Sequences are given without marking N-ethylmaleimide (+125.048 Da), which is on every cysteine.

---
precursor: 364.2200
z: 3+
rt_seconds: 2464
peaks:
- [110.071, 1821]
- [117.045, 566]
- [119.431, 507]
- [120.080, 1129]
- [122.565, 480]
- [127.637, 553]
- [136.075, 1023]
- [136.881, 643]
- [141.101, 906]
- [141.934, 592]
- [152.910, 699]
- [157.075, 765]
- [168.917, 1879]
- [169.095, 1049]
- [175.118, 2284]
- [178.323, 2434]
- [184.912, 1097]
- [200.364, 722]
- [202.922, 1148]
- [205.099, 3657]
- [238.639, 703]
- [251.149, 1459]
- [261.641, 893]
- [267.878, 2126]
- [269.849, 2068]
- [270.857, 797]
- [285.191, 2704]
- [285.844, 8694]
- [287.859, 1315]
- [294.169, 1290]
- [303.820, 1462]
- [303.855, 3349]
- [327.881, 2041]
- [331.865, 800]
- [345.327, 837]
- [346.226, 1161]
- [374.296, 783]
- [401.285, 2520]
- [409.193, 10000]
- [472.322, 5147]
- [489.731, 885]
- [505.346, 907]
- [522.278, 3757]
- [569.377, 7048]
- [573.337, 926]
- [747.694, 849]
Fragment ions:
b3	409.193
y5	569.377
y4	472.322
b4	522.278
b3 2+	205.099
y5 2+	285.191
y3	401.285
y1	175.118
imm H	110.071
b2	294.169
int(PA)	169.095
int(PA-CO)	141.101
b4 2+	261.641
Potential peptides:
1) RHDLPALLR	99%
Molecular formula: C48H83N17O12
Precursor error: -2.3 ppm
Matched intensity: 49%
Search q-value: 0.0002
Protein's organism: Rhodotorula toruloides
Measured neutral mass: 1089.638 Da
Order not fixed by the main ion series: R1-H2

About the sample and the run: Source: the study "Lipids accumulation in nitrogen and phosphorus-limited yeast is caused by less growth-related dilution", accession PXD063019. Organisms in this study: Yarrowia lipolytica and Rhodotorula toruloides. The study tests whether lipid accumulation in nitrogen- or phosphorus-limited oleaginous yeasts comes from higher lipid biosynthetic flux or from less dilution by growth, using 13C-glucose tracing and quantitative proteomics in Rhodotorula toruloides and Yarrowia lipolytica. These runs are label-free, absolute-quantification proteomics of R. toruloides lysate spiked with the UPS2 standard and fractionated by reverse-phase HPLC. The sample: strain: IFO0880; material: cells; method: label-free data-dependent acquisition, Orbitrap Fusion Lumos. The enzyme used for digestion was trypsin. Tandem mass spectra were obtained by HCD.